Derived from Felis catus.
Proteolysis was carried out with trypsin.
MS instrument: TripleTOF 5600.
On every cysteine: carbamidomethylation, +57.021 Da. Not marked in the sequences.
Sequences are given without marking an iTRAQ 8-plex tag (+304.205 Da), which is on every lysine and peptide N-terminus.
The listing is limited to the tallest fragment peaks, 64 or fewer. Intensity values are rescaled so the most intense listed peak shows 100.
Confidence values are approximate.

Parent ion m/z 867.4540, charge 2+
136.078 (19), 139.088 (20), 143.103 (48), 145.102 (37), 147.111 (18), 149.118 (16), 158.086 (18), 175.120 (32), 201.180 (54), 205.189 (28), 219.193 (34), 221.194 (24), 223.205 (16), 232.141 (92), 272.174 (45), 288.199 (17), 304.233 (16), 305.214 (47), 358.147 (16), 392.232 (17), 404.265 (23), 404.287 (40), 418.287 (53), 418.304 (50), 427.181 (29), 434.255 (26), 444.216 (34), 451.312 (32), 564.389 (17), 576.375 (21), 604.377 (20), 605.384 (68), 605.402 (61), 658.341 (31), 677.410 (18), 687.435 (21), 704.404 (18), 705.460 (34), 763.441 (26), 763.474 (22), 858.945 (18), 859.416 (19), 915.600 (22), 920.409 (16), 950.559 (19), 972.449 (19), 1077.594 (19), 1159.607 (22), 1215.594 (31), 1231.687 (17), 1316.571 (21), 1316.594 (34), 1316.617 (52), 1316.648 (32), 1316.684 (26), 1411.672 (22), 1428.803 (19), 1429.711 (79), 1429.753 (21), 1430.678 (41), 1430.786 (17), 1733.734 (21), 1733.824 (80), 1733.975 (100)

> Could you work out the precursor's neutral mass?
Evaluating 2 × (m/z − 1.00728) gives 1732.893 Da.

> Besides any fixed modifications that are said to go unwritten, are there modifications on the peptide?
No, none to report.

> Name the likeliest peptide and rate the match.
ITGWGQETLPDGR
Conf.: very high
Alternative assignments: none in contention

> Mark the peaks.
y(1) 175.120 | y(2) 232.141 | intact tag 305.214 | b(1) 418.304 | y(4) 444.216 | b(3) 576.375 | y(6) 658.341 | precursor-NH3++ 858.945 | b(8)-H2O 1159.607 | y(11) 1215.594 | y(12) 1316.617